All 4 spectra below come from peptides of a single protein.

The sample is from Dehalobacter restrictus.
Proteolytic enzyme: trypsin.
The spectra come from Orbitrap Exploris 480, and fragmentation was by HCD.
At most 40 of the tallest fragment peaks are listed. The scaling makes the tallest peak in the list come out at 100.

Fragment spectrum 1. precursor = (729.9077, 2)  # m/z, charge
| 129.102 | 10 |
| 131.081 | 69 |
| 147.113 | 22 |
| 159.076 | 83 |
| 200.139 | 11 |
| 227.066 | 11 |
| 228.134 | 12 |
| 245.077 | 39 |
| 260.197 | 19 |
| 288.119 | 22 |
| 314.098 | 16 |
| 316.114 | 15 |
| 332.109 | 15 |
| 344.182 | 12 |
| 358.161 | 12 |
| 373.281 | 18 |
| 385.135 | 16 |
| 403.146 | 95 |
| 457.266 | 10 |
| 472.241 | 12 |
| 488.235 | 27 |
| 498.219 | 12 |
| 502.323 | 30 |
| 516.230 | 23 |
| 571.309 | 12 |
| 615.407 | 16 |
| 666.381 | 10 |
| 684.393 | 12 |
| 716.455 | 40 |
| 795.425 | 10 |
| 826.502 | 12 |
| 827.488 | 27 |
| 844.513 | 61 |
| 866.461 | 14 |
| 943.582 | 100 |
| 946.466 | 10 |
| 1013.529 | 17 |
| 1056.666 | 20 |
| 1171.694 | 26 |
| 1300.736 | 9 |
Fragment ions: y1 +K (147.113) | y2 +L (260.197) | y3 +I (373.281) | y4 +E (502.323) | y5 +I (615.407) | y6 +T (716.455) | y7 +Q (844.513) | y8 +V (943.582) | y9 +I (1056.666) | y10 +D (1171.694) | y11 +E (1300.736) | b2 +SA (159.076) | b3 +E (288.119) | b4 +D (403.146) | b5 +I (516.230) | y1-H2O (129.102) | y7-H2O (826.502) | y7-NH3 (827.488) | b4-H2O (385.135) | b5-H2O (498.219) | a2 (131.081) | a5 (488.235) | int(VQ-CO) (200.139) | int(ED-H2O) (227.066) | int(VQ) (228.134) | int(ED) (245.077) | int(AED) (316.114) | int(TIE) (344.182) | int(EDI) (358.161) | int(TIEI) (457.266) | int(QTIE) (472.241)
Candidates:
#1 SAEDIVQTIEILK | confident

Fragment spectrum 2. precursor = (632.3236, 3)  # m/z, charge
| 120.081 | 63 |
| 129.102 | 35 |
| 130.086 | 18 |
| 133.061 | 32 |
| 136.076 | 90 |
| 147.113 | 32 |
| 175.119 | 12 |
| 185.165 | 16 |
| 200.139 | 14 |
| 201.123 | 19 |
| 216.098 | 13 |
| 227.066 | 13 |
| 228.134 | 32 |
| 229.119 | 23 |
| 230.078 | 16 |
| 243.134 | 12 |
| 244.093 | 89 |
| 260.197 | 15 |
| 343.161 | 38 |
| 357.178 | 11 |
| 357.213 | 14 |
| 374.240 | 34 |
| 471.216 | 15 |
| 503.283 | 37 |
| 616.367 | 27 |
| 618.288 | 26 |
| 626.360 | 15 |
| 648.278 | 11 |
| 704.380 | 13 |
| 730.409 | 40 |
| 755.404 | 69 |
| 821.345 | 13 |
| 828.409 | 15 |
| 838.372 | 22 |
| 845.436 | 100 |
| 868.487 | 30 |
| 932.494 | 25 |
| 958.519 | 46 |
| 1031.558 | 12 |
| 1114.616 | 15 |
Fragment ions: y1 +K (147.113) | y2 +L (260.197) | y3 +N (374.240) | y4 +E (503.283) | y5 +L (616.367) | y6 +N (730.409) | y7 +D (845.436) | y8 +I (958.519) | y10 +GV (1114.616) | b2 +DQ (244.093) | b3 +V (343.161) | b4 +Q (471.216) | b5 +F (618.288) | b7 +YG (838.372) | y1-H2O (129.102) | y1-NH3 (130.086) | y3-NH3 (357.213) | y7-NH3 (828.409) | b2-NH3 (227.066) | b7-NH3 (821.345) | a2 (216.098) | int(QV-CO) (200.139) | int(ID-CO) (201.123) | int(QV) (228.134) | int(ID) (229.119) | int(DN) (230.078) | int(LE) (243.134) | int(NLE) (357.178) | imm. F (120.081) | imm. Y (136.076)
Candidates:
#1 DQVQFYGVIDNLENLK | confident

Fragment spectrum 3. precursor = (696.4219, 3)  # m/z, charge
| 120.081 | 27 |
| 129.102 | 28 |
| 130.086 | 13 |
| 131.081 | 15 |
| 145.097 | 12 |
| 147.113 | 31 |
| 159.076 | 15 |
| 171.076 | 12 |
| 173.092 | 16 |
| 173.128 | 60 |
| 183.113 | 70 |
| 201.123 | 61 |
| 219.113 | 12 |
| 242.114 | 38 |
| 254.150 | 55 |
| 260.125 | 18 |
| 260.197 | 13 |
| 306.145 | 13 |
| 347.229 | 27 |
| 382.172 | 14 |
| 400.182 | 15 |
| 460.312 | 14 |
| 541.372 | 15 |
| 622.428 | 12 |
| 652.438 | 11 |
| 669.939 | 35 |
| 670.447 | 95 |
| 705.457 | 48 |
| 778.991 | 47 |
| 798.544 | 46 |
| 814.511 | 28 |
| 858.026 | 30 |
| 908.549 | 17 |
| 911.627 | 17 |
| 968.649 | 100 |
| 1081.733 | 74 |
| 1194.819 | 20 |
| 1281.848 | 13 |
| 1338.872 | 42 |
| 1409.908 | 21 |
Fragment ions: y1 +K (147.113) | y2 +I (260.197) | y3 +S (347.229) | y4 +I (460.312) | y6 +PI (670.447) | y7 +K (798.544) | y8 +I (911.627) | y9 +G (968.649) | y10 +L (1081.733) | y10 2+ (541.372) | y11 +I (1194.819) | y12 +S (1281.848) | y13 +G (1338.872) | y13 2+ (669.939) | y14 +A (1409.908) | y14 2+ (705.457) | y15 2+ +F (778.991) | y16 2+ +A (814.511) | y17 2+ +S (858.026) | y18 2+ +T (908.549) | b2 +LS (201.123) | y1-H2O (129.102) | y1-NH3 (130.086) | y6-H2O (652.438) | b2-H2O (183.113) | b3-H2O (254.150) | a2 (173.128) | int(SA-CO) (131.081) | int(AT-CO) (145.097) | int(SA) (159.076) | int(AT) (173.092) | int(AF) (219.113) | int(SAT-H2O) (242.114) | int(SAT) (260.125) | int(SAF) (306.145) | imm. F (120.081)
Candidates:
#1 LSATSAFAGSILGIKPIISIK | confident

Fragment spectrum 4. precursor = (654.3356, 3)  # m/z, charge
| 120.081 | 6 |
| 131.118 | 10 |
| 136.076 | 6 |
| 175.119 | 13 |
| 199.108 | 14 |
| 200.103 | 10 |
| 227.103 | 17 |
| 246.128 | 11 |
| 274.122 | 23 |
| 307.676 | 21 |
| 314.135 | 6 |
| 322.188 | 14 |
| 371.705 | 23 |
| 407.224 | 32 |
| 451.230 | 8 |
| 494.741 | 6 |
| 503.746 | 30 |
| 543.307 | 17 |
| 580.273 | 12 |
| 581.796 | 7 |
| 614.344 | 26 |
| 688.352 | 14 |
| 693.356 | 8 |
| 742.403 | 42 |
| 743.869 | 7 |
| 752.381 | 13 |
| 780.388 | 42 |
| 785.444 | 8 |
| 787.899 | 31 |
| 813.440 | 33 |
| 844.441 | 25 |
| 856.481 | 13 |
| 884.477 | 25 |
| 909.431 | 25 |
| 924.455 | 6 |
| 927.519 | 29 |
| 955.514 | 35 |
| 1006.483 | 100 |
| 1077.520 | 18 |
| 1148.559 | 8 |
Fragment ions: y1 +R (175.119) | y2 +F (322.188) | y3 +E (451.230) | y4 +E (580.273) | y5 +L (693.356) | y6 +S (780.388) | y7 +E (909.431) | y8 +P (1006.483) | y8 2+ (503.746) | y9 +A (1077.520) | y10 +A (1148.559) | b4 (543.307) | b5 +A (614.344) | b5 2+ (307.676) | b6 +Q (742.403) | b6 2+ (371.705) | b7 +A (813.440) | b7 2+ (407.224) | b8 +A (884.477) | b9 +A (955.514) | y8-H2O 2+ (494.741) | a7 (785.444) | a8 (856.481) | a9 (927.519) | int(PE-CO) (199.108) | int(AQ) (200.103) | int(PE) (227.103) | int(IC[+57.0215]-CO) (246.128) | int(IC[+57.0215]) (274.122) | int(PES) (314.135) | imm. F (120.081)
Candidates:
#1 RIC[+57.0215]IAQAAAPESLEEFR | confident

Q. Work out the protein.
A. DegV family EDD domain-containing protein (GQ588_11935, A0A857DLL1).

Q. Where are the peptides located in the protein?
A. SAEDIVQTIEILK (139-151), DQVQFYGVIDNLENLK (152-167), LSATSAFAGSILGIKPIISIK (172-192), RICIAQAAAPESLEEFR (227-243).

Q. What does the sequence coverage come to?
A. 67 of 279 residues covered (24%).